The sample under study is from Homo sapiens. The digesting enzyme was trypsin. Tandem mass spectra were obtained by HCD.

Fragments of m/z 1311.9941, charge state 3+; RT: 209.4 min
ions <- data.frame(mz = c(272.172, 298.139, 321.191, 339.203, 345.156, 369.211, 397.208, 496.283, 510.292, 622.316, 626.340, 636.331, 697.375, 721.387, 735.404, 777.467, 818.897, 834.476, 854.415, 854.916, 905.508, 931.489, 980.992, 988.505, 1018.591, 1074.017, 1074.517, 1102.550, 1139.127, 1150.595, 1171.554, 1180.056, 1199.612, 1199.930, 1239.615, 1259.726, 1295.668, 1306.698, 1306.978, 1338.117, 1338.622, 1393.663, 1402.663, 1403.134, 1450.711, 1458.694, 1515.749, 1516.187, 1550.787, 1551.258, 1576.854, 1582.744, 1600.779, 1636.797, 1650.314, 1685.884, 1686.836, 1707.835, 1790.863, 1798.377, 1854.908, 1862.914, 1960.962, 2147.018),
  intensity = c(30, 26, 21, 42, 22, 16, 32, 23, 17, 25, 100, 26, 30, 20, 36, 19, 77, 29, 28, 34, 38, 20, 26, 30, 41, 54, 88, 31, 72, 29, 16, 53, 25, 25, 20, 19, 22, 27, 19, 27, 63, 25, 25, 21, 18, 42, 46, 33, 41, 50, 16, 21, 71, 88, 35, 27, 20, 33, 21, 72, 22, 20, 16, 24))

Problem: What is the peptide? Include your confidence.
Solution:
* LPQPEAVVALLQGMQPDGEGPVAPGGWHNGPHAPWAPR (99%)

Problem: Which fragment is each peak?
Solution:
272.172 → y2
626.340 → y5
697.375 → y6
931.489 → y8
988.505 → y9
1102.550 → y10
1239.615 → y11
1636.797 → y15
818.897 → y15²⁺
1707.835 → y16
854.415 → y16²⁺
1960.962 → y19
980.992 → y19²⁺
2147.018 → y21
1074.017 → y21²⁺
1180.056 → y23²⁺
1338.117 → y26²⁺
1458.694 → y28²⁺
1798.377 → y35²⁺
339.203 → b3
636.331 → b6
735.404 → b7
834.476 → b8
905.508 → b9
1018.591 → b10
1259.726 → b12
1550.787 → b31²⁺
1171.554 → y23-NH3²⁺
321.191 → b3-H2O
298.139 → internal-PEA
397.208 → internal-PEAV
622.316 → internal-PQPEAV
854.916 → y16²⁺+i
1074.517 → y21²⁺+i
1338.622 → y26²⁺+i